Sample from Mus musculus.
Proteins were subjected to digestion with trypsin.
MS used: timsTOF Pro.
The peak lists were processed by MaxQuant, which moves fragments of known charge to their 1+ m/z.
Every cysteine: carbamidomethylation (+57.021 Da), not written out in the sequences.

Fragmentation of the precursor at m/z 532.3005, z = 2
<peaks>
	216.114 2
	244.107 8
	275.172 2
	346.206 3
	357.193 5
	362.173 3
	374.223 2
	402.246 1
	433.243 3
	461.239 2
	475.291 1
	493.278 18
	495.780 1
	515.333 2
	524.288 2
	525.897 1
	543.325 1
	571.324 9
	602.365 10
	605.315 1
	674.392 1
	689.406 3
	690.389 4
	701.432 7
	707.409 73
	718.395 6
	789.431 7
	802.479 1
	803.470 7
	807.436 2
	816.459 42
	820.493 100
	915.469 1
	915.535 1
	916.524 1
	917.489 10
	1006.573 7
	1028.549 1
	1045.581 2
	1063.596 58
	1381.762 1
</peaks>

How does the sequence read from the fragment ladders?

The precursor ion (m/z 532.3005, charge 2+) has a neutral mass of 1062.586 Da.

y ions in order from the C-terminus, measured from water plus a proton (19.018):
y2 275.172: +256.154 = maybe K + Q; order not shown
y3 346.206: +71.034 = A
y4 493.278: +147.072 = F
y? 707.409: +214.131 = maybe L/I + T; order not shown
y? 820.493: +113.084 = L/I
y? 1006.573: +186.080 = W
Remaining mass between the last y ion and MH+: 57.02 = G

b ions, from the N-terminus, starting at a proton (1.007):
b2 244.107: +243.100 = maybe D + Q, or E + N, or G + W; order not shown
b3 357.193: +113.086 = L/I
b? 571.324: +214.131 = maybe L/I + T; order not shown
b? 718.395: +147.071 = F
b? 789.431: +71.036 = A
b? 917.489: +128.058 = Q
Delta mass, final b ion to full peptide (MH+ minus water): 128.09 = K

The steps fix GWL(214.131 Da)FAQK, where a mass stands for residues that they leave open. Each L may be isoleucine.

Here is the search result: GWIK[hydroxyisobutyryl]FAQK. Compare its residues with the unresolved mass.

214.131 Da is K[hydroxyisobutyryl], whose residues add up to 214.132.
Calculated mass 1062.586 Da; observed 1062.586 Da.

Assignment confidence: 90%
Fragment annotation:
mz,ion
216.114,a2
244.107,b2
275.172,y2
346.206,y3
357.193,b3
433.243,int(K[hydroxyisobutyryl]FA)
475.291,int(IK[hydroxyisobutyryl]F)
493.278,y4
571.324,b4
690.389,y5-NH3
707.409,y5
718.395,b5
789.431,b6
803.470,y6-NH3
820.493,y6
917.489,b7
1006.573,y7
1063.596,precursor